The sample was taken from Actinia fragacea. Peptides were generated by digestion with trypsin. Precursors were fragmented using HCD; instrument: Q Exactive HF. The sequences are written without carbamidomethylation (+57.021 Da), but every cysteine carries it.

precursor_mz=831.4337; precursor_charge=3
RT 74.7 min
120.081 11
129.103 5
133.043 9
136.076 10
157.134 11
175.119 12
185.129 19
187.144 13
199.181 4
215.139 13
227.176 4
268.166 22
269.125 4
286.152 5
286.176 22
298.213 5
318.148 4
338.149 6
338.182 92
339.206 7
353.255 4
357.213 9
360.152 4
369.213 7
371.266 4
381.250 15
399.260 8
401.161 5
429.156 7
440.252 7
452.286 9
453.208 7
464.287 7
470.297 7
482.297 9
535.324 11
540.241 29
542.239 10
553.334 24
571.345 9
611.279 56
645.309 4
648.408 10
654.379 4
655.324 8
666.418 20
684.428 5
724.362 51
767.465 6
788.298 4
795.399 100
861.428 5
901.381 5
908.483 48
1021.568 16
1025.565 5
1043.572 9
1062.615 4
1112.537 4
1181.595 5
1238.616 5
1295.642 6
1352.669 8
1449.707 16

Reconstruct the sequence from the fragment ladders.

A precursor at m/z 831.4337 with charge 3+ means a neutral mass of 2491.279 Da.

With water plus a proton (19.018) as the starting point, the y ladder from the C-terminus reads:
y1 175.119: +156.101 = R
y2 338.182: +163.063 = Y
y3 453.208: +115.026 = D
y4 540.241: +87.033 = S
y5 611.279: +71.038 = A
y6 724.362: +113.083 = L/I
y7 795.399: +71.037 = A
y8 908.483: +113.084 = L/I
y9 1021.568: +113.085 = L/I
y10 1181.595: +160.027 = C(+57.02)
y11 1238.616: +57.021 = G
y12 1295.642: +57.026 = G
y13 1352.669: +57.027 = G
y14 1449.707: +97.038 = P
Delta (MH+ - last y): 1042.58 = residues not identified by this step

b ions in order from the N-terminus, measured from a proton (1.007):
b2 185.129: +184.122 = a gap (could be A + L/I, in either order)
b3 286.176: +101.047 = T
b4 399.260: +113.084 = L/I
b5 470.297: +71.037 = A
b6 571.345: +101.048 = T
b7 684.428: +113.083 = L/I
b? 1043.572: +359.144 = residues not identified by this step

The steps fix {184.122}TLATL{359.144}PGGGCLLALASDYR, where a mass stands for residues that they leave open. L stands for leucine or isoleucine, which have the same mass.

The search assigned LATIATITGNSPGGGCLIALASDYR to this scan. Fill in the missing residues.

184.122 Da is LA, whose residues add up to 184.121.
359.144 Da is TGNS, whose residues add up to 359.144.
The peptide's calculated mass is 2491.274 Da.

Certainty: very strong, 99%
Annotation: 133.043 is C(cam) immonium | 136.076 is Y immonium | 157.134 is a2 | 175.119 is y1 | 185.129 is b2 | 187.144 is TI-28 internal | 199.181 is LI-28 internal | 215.139 is TI internal | 227.176 is LI internal | 268.166 is b3-18 | 269.125 is PGGG internal | 286.176 is b3 | 298.213 is LIA internal | 338.182 is y2 | 357.213 is ATIA internal | 360.152 is TGNS internal | 371.266 is a4 | 381.250 is b4-18 | 399.260 is b4 | 429.156 is PGGGC internal | 452.286 is b5-18 | 453.208 is y3 | 470.297 is b5 | 540.241 is y4 | 542.239 is PGGGCL internal | 553.334 is b6-18 | 571.345 is b6 | 611.279 is y5 | 666.418 is b7-18 | 684.428 is b7 | 724.362 is y6 | 767.465 is b8-18 | 795.399 is y7 | 908.483 is y8 | 1021.568 is y9 | 1025.565 is b11-18 | 1043.572 is b11 | 1181.595 is y10 | 1238.616 is y11 | 1295.642 is y12 | 1352.669 is y13 | 1449.707 is y14